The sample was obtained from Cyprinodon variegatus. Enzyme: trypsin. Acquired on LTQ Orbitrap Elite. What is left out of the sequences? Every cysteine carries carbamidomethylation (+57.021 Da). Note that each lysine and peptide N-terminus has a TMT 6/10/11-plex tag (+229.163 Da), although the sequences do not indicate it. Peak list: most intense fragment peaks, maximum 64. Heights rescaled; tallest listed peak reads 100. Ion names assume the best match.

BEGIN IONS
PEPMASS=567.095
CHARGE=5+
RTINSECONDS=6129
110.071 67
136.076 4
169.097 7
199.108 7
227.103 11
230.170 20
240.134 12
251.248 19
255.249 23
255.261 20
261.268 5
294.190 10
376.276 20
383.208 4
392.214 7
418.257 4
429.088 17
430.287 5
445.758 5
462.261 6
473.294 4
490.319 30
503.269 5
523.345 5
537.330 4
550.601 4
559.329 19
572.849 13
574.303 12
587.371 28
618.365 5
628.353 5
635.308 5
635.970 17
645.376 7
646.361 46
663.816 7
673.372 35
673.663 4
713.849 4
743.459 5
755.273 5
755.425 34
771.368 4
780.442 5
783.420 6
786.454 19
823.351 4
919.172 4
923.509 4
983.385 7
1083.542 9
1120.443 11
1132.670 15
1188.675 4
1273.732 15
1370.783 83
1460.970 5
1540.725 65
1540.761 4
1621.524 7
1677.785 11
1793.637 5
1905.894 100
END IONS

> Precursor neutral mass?
Evaluating 5 × (m/z − 1.00728) gives 2830.439 Da.

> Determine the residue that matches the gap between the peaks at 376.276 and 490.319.
With a residue mass of 114.043, asparagine (N) matches the gap of 114.043.

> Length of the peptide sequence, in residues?
It contains 22 residues.

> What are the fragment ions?
376.276 = y1 | 490.319 = y2 | 587.371 = y3 | 294.190 = y3++ | 646.361 = y9++ | 503.269 = b3 | 574.303 = b4 | 673.372 = b5 | 786.454 = b6 | 923.509 = b7 | 462.261 = b7++ | 1083.542 = b8 | 635.308 = b10++ | 663.816 = b11++ | 1540.725 = b13 | 1677.785 = b14 | 1905.894 = b16 | 635.970 = b16+++ | 673.663 = b17+++ | 473.294 = y2-NH3 | 645.376 = a5 | 199.108 = internal PE-CO | 227.103 = internal PE | 110.071 = Imm-H | 230.170 = cleaved tag

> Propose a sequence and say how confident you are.
SEGAVIHCGEGVDHLDLPEPNK (0.99)

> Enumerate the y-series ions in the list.
y1, y2, y3 and y9.